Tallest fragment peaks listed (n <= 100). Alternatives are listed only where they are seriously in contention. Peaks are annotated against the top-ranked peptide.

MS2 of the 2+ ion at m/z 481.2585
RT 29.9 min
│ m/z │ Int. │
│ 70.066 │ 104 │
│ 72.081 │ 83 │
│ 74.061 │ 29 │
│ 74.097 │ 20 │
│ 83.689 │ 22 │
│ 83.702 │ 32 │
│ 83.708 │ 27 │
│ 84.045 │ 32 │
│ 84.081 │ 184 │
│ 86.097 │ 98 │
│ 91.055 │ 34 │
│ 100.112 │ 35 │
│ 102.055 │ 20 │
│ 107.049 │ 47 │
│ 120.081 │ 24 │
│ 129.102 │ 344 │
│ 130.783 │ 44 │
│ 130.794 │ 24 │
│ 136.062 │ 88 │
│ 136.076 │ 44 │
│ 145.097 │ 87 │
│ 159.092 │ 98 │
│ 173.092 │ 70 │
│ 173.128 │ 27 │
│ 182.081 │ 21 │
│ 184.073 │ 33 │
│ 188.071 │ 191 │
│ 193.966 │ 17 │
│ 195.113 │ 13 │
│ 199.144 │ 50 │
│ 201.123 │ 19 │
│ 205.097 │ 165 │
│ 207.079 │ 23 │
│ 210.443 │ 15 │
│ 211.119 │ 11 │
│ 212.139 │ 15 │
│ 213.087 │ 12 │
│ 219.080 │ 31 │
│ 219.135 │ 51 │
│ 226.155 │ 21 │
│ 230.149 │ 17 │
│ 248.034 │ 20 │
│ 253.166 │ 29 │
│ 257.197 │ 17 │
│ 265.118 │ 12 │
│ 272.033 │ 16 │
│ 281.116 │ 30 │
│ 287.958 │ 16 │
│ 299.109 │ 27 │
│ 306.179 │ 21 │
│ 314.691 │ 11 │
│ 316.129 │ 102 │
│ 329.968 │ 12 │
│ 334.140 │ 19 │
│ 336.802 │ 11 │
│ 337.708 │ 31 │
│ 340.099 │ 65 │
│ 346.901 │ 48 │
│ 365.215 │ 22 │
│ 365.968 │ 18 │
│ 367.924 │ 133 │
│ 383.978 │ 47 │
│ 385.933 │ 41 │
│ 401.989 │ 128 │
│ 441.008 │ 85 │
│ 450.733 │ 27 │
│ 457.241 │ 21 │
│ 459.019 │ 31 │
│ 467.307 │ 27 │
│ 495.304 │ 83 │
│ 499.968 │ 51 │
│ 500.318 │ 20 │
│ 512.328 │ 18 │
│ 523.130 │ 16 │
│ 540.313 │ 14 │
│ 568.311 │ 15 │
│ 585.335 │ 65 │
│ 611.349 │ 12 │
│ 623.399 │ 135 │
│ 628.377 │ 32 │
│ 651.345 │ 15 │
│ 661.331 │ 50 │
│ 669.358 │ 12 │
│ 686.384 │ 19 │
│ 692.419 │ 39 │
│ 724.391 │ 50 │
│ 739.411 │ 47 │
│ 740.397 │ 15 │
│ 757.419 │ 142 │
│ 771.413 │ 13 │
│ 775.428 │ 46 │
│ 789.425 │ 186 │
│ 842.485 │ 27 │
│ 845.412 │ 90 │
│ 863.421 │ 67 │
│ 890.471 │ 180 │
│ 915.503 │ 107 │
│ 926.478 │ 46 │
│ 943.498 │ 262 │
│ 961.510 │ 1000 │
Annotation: {"y1+ +W": 205.10, "y2+ +E": 334.14, "y5+ +KAQ": 661.33, "y6+ +K": 789.43, "y7+ +T": 890.47, "b2+ +AT": 173.09, "b5+ +KKA": 500.32, "b6+ +Q": 628.38, "b6++": 314.69, "b7+ +E": 757.42, "y2-H2O+": 316.13, "y6-H2O+": 771.41, "b6-NH3+": 611.35, "b6-NH3++": 306.18, "b7-H2O+": 739.41, "b7-NH3+": 740.40, "a2+": 145.10, "p+": 961.51, "int KAQE": 457.24, "imm. T": 74.06, "imm. E-H2O": 84.05, "imm. K-NH3": 84.08, "imm. E": 102.06, "imm. W": 159.09}
Top hit: ATKKAQEW (prob. 0.99)
PTMs: none; Formula: C43H68N12O13; Theoretical neutral mass: 960.5029 Da; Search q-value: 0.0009; Organism: Homo sapiens

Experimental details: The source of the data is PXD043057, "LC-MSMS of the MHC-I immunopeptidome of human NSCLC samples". Material from Homo sapiens was analysed. Protease treatment was omitted before the peptides were measured. Spectra from orbitrap.